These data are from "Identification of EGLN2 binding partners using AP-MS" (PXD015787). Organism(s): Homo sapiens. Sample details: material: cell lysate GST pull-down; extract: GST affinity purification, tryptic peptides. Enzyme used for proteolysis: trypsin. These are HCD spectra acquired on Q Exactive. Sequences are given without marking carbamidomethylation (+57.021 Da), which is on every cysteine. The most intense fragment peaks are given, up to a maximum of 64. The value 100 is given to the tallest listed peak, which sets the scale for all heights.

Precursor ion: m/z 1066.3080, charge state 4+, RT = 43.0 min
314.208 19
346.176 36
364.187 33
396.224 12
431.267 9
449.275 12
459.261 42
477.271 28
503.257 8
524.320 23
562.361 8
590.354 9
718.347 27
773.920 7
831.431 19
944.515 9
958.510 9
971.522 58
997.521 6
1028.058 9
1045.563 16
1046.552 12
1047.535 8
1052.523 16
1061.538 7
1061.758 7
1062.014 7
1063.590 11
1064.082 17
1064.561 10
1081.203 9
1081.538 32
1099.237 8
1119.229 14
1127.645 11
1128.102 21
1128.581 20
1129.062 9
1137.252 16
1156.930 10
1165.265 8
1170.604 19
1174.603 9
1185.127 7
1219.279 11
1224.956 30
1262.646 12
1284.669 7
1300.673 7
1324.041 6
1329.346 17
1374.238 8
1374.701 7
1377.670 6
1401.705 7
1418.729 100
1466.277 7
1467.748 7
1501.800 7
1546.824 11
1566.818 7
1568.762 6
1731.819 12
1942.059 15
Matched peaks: 503.257: y5, 718.347: y7 +SQ, 831.431: y8 +L, 944.515: y9 +L, 1045.563: y10 +T, 1174.603: y11 +E, 1418.729: y13 +PF, 1546.824: y14 +K, 773.920: y14 2+, 1942.059: y18, 971.522: y18 2+, 1028.058: y19 2+ +L, 1063.590: y20 2+ +A, 1466.277: y27 2+, 1501.800: y28 2+ +A, 1170.604: y32 3+, 1224.956: y33 3+ +Y, 1262.646: y34 3+ +I, 1329.346: y36 3+ +SL, 364.187: b3 +YIS, 477.271: b4 +L, 590.354: b5 +I, 1401.705: y13-NH3, 346.176: b3-H2O, 459.261: b4-H2O, 449.275: a4, 562.361: a5, 314.208: internal-ISL, 396.224: internal-LPGQ, 524.320: internal-PGQLK
Best match: YISLIYTNYEAGKDDYVKALPGQLKPFETLLSQNQGGK
Match confidence: 99%
Competing matches: n/a
Theoretical neutral mass: 4261.1947 Da
Explained intensity: 63%
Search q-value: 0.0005
Protein: Glutathione S-transferase P (GSTP1, P09211)
Protein positions: 104-141
Organism: Homo sapiens
Measured neutral mass: 4261.203 Da